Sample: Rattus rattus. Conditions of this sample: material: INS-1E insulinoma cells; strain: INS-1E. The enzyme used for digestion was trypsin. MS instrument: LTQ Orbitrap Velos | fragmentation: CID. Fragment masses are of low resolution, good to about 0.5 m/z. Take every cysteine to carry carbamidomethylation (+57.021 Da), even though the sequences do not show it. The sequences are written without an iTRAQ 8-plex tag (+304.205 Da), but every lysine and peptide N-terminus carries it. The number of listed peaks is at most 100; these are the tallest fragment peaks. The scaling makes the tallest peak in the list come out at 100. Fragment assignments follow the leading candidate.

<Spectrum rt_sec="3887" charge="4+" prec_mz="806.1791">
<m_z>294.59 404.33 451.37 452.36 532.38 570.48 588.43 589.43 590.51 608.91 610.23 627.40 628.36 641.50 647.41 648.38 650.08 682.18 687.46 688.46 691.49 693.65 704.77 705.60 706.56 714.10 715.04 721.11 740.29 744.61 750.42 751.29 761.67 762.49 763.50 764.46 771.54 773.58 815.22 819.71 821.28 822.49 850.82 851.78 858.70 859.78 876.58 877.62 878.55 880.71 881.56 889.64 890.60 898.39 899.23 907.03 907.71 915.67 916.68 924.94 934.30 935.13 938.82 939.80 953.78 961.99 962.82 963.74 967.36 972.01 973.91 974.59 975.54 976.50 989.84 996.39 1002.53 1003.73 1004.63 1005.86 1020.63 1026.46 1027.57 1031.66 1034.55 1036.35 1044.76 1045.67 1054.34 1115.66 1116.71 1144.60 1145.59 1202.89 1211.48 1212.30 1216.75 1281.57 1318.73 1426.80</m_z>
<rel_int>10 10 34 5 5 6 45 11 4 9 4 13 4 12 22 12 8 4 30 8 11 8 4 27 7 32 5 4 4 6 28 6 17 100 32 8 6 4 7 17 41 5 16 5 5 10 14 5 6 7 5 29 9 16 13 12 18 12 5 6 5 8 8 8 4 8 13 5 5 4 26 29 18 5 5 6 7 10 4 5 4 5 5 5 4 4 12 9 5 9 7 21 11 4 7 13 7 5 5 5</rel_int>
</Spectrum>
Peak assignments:
ion	m/z
b4	762.49
y2	588.43
y1	451.37
b4 isotope	763.50
y10^2	714.10
y3	687.46
b14-H2O^2	889.64
b6	974.59
y18^3	750.42
b10^2	705.60
b3	647.41
b8	1144.60
b6 isotope	975.54
b12^2	819.71
y13^2	850.82
y5	915.67
b9^2	641.50
b3 isotope	648.38
y6	1044.76
y14^2	907.03
b8 isotope	1145.59
y2 isotope	589.43
b1	404.33
b16^2	1003.73
y8^2	608.91
y7	1115.66
y6 isotope	1045.67
y16^3	693.65
y3 isotope	688.46
y8	1216.75
y7 isotope	1116.71
b2	532.38
y5 isotope	916.68
y1 isotope	452.36
y10	1426.80
Assignment: VQDDPDGLHQLDGTPLTAEDIVHK - firm
Explained intensity: 57%; Bonds covered: 18 of 23